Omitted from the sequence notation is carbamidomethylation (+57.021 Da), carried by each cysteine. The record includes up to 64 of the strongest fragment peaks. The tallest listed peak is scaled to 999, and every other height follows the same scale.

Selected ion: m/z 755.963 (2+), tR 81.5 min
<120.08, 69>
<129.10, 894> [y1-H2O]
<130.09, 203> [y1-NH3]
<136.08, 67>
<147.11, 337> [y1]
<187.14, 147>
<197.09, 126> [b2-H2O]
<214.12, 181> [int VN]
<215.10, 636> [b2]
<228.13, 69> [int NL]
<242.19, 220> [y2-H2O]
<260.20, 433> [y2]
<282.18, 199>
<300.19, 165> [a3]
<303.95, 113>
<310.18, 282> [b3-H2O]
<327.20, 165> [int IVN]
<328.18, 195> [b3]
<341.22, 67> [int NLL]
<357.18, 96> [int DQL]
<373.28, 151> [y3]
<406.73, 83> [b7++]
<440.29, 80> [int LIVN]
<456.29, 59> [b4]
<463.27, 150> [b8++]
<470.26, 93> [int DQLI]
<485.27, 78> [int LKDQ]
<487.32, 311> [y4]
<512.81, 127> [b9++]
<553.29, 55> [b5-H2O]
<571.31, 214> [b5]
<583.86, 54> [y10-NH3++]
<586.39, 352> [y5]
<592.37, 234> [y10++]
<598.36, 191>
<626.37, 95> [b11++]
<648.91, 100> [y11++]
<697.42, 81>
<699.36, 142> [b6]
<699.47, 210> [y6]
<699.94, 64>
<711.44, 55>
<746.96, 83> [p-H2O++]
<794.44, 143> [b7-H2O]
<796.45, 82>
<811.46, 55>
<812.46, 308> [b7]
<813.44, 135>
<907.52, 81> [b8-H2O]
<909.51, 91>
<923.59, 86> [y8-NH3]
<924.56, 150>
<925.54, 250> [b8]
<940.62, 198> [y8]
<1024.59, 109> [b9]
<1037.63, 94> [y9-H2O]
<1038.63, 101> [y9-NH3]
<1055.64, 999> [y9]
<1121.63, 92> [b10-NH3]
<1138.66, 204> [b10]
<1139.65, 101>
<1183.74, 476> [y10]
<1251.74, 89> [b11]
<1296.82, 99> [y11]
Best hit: [+42.0106]-ATLKDQLIVNLLK
ID confidence: 99%
Alternatives: none close
Intensity explained: 86% | Bonds covered: 11 of 12 | Protein match: L-lactate dehydrogenase A chain (Ldha, P06151) | Residues: 2-14 | Precursor neutral mass: 1509.911 Da | Residues whose order the peaks leave open: A1-T2

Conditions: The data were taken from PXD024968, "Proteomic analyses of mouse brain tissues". The sample is from Mus musculus. Digestion was done with trypsin. Mass spectrometer: Q Exactive HF. Fragmentation method: HCD.